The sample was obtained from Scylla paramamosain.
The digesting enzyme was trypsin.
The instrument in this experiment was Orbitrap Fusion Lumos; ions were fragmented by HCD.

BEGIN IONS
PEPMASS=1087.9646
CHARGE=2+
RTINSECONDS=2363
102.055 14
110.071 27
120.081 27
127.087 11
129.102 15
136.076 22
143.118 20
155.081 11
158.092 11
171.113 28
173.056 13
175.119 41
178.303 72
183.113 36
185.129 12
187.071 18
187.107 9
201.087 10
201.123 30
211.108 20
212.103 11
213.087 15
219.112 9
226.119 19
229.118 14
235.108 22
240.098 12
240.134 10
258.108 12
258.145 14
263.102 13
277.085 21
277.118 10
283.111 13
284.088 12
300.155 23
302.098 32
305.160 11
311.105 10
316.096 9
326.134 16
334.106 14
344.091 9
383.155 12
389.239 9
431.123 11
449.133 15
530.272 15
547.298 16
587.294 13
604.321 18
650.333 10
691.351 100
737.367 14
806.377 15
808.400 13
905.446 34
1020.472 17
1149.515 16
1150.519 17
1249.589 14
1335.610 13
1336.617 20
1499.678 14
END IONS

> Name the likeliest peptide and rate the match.
EVDGEM[Oxidation]YSVEDVDSGPGAFR
Confidence: near certain, 99%
Other contenders: none in contention

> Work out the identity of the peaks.
175.119,y1 +R
547.298,y5
604.321,y6 +G
691.351,y7 +S
806.377,y8 +D
905.446,y9 +V
1020.472,y10 +D
1149.515,y11 +E
1335.610,y13 +SV
229.118,b2 +EV
158.092,y1-NH3
305.160,y2-NH3
530.272,y5-NH3
587.294,y6-NH3
211.108,b2-H2O
326.134,b3-H2O
383.155,b4-H2O
102.055,a1
201.123,a2
127.087,int(GP-CO)
155.081,int(GP)
173.056,int(DG)
187.071,int(GE)
187.107,int(SV)
212.103,int(GPG)
219.112,int(AF)
226.119,int(PGA)
277.085,int(EM[Oxidation])
283.111,int(M[Oxidation]Y-CO)
284.088,int(DGE-H2O)
302.098,int(DGE)
311.105,int(M[Oxidation]Y)
316.096,int(GEM[Oxidation]-H2O)
334.106,int(GEM[Oxidation])
449.133,int(DGEM[Oxidation])
120.081,F immonium
136.076,Y immonium
1150.519,y11 isotope
1336.617,y13 isotope

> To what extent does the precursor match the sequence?
Error +1.7 ppm vs. calculated m/z 1087.9628.